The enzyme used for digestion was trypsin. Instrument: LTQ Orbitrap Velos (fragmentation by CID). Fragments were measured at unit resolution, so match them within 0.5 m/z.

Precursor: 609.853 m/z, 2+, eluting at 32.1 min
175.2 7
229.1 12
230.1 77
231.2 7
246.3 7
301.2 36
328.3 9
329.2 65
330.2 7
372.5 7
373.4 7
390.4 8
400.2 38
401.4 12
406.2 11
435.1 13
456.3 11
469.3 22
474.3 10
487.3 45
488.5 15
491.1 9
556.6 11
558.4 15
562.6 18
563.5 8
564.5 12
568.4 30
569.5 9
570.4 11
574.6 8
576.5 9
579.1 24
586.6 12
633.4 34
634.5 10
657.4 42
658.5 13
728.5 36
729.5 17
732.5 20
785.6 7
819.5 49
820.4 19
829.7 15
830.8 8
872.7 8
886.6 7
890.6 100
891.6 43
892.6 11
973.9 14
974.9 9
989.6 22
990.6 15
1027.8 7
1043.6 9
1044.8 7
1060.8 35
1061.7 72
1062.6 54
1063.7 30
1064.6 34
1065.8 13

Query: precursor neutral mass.
That works out to 1217.691 Da: (m/z − 1.00728) × 2.

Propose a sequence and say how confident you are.
[TMT6plex]-VASVAATGSAR (99%)

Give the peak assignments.
175.2	y1
229.1	y2-17
301.2	a1
329.2	b1
390.4	y4
400.2	b2
401.4	b2 isotope
469.3	b3-18
474.3	y5-17
487.3	b3
488.5	b3 isotope
558.4	a4
568.4	b4-18
569.5	b4-18 isotope
586.6	b4
633.4	y7
634.5	y7 isotope
657.4	b5
658.5	b5 isotope
728.5	b6
729.5	b6 isotope
732.5	y8
819.5	y9
820.4	y9 isotope
886.6	b8
890.6	y10
891.6	y10 isotope

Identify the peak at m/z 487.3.
The identity of the m/z 487.3 peak is b3: the first 3 residues (VAS), charge 1+.

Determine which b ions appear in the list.
b1, b2, b3, b4, b5, b6 and b8.